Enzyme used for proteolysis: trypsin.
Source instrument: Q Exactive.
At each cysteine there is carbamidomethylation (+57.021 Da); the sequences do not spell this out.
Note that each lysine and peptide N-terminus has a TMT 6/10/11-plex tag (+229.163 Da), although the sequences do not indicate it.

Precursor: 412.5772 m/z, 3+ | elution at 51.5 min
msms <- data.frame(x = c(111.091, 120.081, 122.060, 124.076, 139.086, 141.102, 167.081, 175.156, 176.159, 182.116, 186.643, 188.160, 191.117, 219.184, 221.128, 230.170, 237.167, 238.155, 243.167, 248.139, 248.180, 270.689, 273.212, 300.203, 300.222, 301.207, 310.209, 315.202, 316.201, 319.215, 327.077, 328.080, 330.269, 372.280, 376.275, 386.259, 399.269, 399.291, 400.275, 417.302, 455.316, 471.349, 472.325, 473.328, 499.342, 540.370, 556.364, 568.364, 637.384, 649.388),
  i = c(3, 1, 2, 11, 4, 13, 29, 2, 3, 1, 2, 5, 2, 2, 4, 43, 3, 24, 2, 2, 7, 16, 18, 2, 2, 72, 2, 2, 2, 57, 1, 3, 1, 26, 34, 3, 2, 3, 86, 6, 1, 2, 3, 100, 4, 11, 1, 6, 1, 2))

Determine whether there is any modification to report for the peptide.
Yes: phosphorylation on S4.

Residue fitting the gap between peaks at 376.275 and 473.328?
Spacing 97.053 -> proline (P), residue mass 97.053.

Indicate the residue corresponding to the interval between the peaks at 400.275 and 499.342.
That is a gap of 99.067, so it matches valine (V) (residue mass 99.068).

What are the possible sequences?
{"AVVS[+79.9663]PPK": 0.99}

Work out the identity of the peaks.
230.170 -> tag ion; 237.167 -> y2++; 273.212 -> a1; 301.207 -> b1; 372.280 -> a2; 376.275 -> y1; 400.275 -> b2; 455.316 -> y2-H2O; 471.349 -> a3; 473.328 -> y2; 499.342 -> b3; 568.364 -> b4-H3PO4

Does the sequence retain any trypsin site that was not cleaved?
No, none.

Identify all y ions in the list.
y1 and y2.

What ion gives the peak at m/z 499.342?
The signal at m/z 499.342 is annotated b3: the first 3 residues (AVV), charge 1+.